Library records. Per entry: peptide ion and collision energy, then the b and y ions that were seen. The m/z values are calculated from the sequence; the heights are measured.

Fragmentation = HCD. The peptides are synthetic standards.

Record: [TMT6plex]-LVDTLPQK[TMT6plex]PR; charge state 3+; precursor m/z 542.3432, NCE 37
557.350:999 <b3>
534.840:739 <y7++>
854.541:729 <y5>
658.397:649 <b4>
427.774:549 <y5++>
175.119:370 <y1>
771.481:290 <b5>
641.888:280 <y9++>
343.254:270 <b1>
272.172:220 <y2>
442.323:180 <b2>
677.429:170 <b8++>
725.955:130 <b9++>
1183.700:110 <y8>
484.316:100 <y6++>
592.353:100 <y8++>
967.625:70 <y6>
757.488:60 <y4>
1068.673:60 <y7>
629.430:50 <y3>
1282.768:50 <y9>
315.218:30 <y3++>
379.248:10 <y4++>
868.534:10 <b6>

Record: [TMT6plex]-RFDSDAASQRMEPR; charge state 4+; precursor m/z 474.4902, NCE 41
272.172:999 <y2>
425.716:679 <b5++>
324.687:529 <b3++>
175.119:410 <y1>
461.235:200 <b6++>
523.264:180 <y9++>
496.754:150 <b7++>
532.255:130 <y4>
193.639:110 <b1++>
455.235:100 <b10+++>
487.745:90 <y8++>
624.294:70 <y11++>
452.227:60 <y7++>
540.270:60 <b8++>
604.299:60 <b9++>
541.930:50 <b12+++>
401.214:40 <y3>
580.777:40 <y10++>
850.426:40 <b5>
368.203:30 <b4++>
386.271:20 <b1>
408.711:20 <y6++>
498.916:20 <b11+++>
648.367:20 <b3>
816.414:20 <y6>
921.463:20 <b6>
267.173:10 <b2++>
344.682:10 <y5++>
533.340:10 <b2>
688.356:10 <y5>
755.341:10 <y13++>

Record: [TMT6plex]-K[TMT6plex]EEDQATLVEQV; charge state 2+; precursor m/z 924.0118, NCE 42
580.322:999 <b6++>
630.845:636 <b7++>
960.540:295 <b4>
587.428:159 <b1>
1088.599:159 <b5>
687.387:114 <b8++>
1159.636:114 <b6>
118.086:91 <y1>
246.145:91 <y2>
716.471:68 <b2>
1260.684:68 <b7>
845.513:45 <b3>
1002.510:23 <y9>

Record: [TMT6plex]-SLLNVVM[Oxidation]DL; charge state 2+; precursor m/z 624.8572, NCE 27
855.550:999 <b6>
756.482:869 <b5>
394.164:589 <y3>
657.413:539 <b4>
1002.586:220 <b7>
543.370:160 <b3>
493.233:140 <y4>
1117.612:140 <b8>
247.129:120 <y2>
132.102:80 <y1>

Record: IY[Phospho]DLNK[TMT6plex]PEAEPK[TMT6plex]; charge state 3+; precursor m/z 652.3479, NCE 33
473.328:999 <y2>
899.504:559 <y6>
472.148:490 <b3>
528.770:320 <b6++>
357.121:280 <b2>
628.884:230 <y7++>
685.906:230 <y8++>
450.255:200 <y6++>
673.408:200 <y4>
376.276:150 <y1>
1056.533:130 <b6>
799.961:110 <y10++>
602.371:100 <y3>
585.232:80 <b4>
237.168:60 <y2++>
742.448:60 <y9++>
802.451:60 <y5>
699.275:50 <b5>
921.476:50 <y11++>
641.818:20 <b8++>

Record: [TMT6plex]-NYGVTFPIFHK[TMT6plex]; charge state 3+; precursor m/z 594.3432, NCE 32
911.482:999 <b6>
513.335:899 <y2>
660.403:889 <y3>
435.774:829 <y5++>
764.414:789 <b5>
376.276:689 <y1>
330.705:500 <y3++>
257.171:490 <y2++>
870.540:470 <y5>
663.366:340 <b4>
773.487:250 <y4>
1121.619:240 <b8>
564.298:170 <b3>
509.308:110 <y6++>
1268.688:90 <b9>
507.276:50 <b2>
703.377:50 <b10++>
344.213:40 <b1>
387.247:40 <y4++>
1017.608:20 <y6>
1118.656:20 <y7>

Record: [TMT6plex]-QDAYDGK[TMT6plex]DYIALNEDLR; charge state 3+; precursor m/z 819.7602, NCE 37
288.203:999 <y2>
676.348:310 <b8++>
175.119:280 <y1>
822.383:280 <b5>
473.256:270 <b2>
818.449:220 <y12++>
814.422:200 <b10++>
1106.584:180 <y9>
757.880:170 <b9++>
1085.539:160 <b15++>
849.941:140 <b11++>
358.229:100 <b1>
544.293:100 <b3>
830.437:90 <y7>
993.013:80 <y15++>
707.356:50 <b4>
1142.081:50 <b16++>
403.230:40 <y3>
618.835:40 <b7++>
646.315:40 <y5>
759.400:40 <y6>
879.405:40 <b6>
906.483:40 <b12++>
943.521:40 <y8>
963.504:40 <b13++>
1050.526:40 <y16++>
957.494:30 <y14++>
1221.611:30 <y10>
875.962:20 <y13++>
1028.025:20 <b14++>
532.273:10 <y4>
1351.689:10 <b8>